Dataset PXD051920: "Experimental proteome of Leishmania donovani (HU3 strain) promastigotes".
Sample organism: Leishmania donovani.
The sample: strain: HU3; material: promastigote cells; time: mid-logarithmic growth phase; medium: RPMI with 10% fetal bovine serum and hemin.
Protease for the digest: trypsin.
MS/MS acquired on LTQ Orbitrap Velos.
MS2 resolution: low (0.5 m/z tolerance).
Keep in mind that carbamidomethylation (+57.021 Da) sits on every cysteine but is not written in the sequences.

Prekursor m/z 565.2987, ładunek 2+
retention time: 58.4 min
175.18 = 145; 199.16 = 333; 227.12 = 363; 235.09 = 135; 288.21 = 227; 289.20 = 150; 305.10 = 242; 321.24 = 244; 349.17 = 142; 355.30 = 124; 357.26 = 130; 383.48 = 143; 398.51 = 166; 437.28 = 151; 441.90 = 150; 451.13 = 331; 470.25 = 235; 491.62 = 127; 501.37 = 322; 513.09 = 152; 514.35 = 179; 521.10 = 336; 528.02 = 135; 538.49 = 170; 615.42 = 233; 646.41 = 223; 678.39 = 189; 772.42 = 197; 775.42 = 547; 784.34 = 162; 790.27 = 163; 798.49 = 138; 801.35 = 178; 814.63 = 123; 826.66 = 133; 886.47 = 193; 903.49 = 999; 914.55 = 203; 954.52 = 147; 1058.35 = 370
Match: LIQENDELR
ID confidence: confident, 99%
Not ruled out: none close
Mods: none
Elemental formula: C47H80N14O18
Calculated monoisotopic mass: 1128.5775 Da
Precursor mass error: +4.7 ppm
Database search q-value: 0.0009
Observed mass: 1128.583 Da
Fragment annotation: 175.18 is y1; 199.16 is a2; 227.12 is b2; 288.21 is y2; 355.30 is b3; 514.35 is y4-H2O; 646.41 is y5; 775.42 is y6; 886.47 is y7-NH3; 903.49 is y7